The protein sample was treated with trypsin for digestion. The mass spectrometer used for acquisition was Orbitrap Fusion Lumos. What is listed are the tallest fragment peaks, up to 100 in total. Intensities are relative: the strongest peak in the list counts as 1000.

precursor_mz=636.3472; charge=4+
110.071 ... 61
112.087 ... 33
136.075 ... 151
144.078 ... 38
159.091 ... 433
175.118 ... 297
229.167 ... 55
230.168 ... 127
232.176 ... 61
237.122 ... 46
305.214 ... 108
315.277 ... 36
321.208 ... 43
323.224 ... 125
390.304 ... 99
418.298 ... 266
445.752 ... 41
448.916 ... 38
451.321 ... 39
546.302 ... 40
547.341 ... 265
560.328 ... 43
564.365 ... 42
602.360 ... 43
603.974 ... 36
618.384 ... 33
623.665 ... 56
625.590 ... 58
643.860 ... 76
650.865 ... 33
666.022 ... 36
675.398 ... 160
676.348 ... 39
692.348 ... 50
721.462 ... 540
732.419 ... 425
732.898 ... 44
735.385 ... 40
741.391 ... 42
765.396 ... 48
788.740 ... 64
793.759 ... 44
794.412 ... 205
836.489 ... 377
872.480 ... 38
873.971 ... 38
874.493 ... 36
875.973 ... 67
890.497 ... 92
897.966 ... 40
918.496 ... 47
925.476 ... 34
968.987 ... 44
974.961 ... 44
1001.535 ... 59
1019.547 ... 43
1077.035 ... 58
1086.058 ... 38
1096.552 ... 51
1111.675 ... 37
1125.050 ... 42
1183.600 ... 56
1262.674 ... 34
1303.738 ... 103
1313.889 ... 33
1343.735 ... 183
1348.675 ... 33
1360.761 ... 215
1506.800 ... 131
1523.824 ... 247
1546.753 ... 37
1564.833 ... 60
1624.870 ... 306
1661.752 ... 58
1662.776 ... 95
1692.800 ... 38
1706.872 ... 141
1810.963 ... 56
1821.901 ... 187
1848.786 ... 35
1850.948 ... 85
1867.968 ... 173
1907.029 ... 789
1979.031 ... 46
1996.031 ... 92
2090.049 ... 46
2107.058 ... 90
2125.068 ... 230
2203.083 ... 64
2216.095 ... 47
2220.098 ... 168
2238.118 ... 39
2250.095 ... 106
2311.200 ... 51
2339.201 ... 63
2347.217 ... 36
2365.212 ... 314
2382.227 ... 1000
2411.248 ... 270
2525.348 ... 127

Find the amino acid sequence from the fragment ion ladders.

Precursor m/z 636.3472 at 4+ works out to 2541.360 Da neutral mass.

Beginning at water plus a proton (19.018), read the y ions from the C-terminus:
y1 175.118: +156.100 = R
y3 721.462: +546.344 = a gap, perhaps K(+304.21) + N
y4 836.489: +115.027 = D
y 1303.738: +467.249 = a gap of unknown composition
y 1360.761: +57.023 = G
y 1523.824: +163.063 = Y
y 1624.870: +101.046 = T
y 1810.963: +186.093 = W
y 1867.968: +57.005 = G
y 1996.031: +128.063 = Q
y 2125.068: +129.037 = E
MH+ exceeds the last y ion by 417.30, corresponding to L/I with the terminal +304.21

Here is the b series, read from the N-terminus and starting from a proton (1.007):
b1 418.298: +417.291 = L/I with the terminal +304.21
b2 547.341: +129.043 = E
b3 675.398: +128.057 = Q
b4 732.419: +57.021 = G
b5 918.496: +186.077 = W
b6 1019.547: +101.051 = T
b 1706.872: +687.325 = a gap of unknown composition
b 1821.901: +115.029 = D
Taking water and the last b ion from MH+ leaves 702.46 = a gap of unknown composition

From these steps alone: [TMTpro]-LEQGWTYG(467.249 Da)D(546.344 Da)R. Mass does not tell L from I, so L stands for either.

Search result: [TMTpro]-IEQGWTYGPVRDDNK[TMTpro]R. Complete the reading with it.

- PVRD: calculated 467.249, observed 467.249
- NK[TMTpro]: calculated 546.345, observed 546.344
Whole peptide: calculated 2541.359 Da, measured 2541.360.

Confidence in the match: 0.99
Matched peaks:
mz,ion
112.087,R-17 immonium
136.075,Y immonium
159.091,W immonium
175.118,y1
305.214,tag ion
390.304,a1
418.298,b1
547.341,b2
643.860,y8-17(2+)
675.398,b3
721.462,y3
732.419,b4
836.489,y4
918.496,b5
925.476,y13-18(2+)
1001.535,b6-18
1019.547,b6
1303.738,y8
1343.735,y9-17
1360.761,y9
1506.800,y10-17
1523.824,y10
1624.870,y11
1706.872,b12
1810.963,y12
1821.901,b13
1850.948,y13-17
1867.968,y13
1996.031,y14
2107.058,y15-18
2125.068,y15